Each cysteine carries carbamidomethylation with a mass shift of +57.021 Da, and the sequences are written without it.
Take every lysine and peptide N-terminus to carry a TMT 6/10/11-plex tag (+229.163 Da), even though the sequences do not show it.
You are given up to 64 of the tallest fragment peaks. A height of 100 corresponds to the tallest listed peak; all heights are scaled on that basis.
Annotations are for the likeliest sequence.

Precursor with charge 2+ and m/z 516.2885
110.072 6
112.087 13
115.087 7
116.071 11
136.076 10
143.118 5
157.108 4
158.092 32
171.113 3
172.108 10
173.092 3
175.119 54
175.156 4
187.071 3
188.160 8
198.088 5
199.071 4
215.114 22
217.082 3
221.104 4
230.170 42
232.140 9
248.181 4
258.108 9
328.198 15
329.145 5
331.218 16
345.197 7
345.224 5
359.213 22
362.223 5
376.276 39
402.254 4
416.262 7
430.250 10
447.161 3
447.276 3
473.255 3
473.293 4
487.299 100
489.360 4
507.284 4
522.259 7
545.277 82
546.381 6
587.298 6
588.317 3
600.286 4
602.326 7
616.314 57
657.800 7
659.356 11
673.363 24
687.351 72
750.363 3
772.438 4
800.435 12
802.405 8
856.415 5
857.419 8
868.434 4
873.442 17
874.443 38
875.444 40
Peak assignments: immonium R-17 112.087 | internal LG-28 143.118 | y1-18 157.108 | y1-17 158.092 | internal LG 171.113 | y1 175.119 | internal AD 187.071 | y2-17 215.114 | cleaved tag 230.170 | y2 232.140 | internal ADA 258.108 | y3-17 328.198 | internal ADAA 329.145 | a1 331.218 | y3 345.224 | b1 359.213 | a2 402.254 | y4 416.262 | b2 430.250 | y5 487.299 | precursor-18^2 507.284 | b3 545.277 | a4 588.317 | y6 602.326 | b4 616.314 | a5 659.356 | y7 673.363 | b5 687.351 | a6 772.438 | b6 800.435
Top hit: EADAALGR, 99%
Calculated monoisotopic mass: 1030.5610 Da
Error: +1.4 ppm
Intensity explained: 69%
Backbone bonds with an ion: 7 of 7
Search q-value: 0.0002
Neutral mass: 1030.562 Da

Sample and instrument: The enzyme used for digestion was trypsin.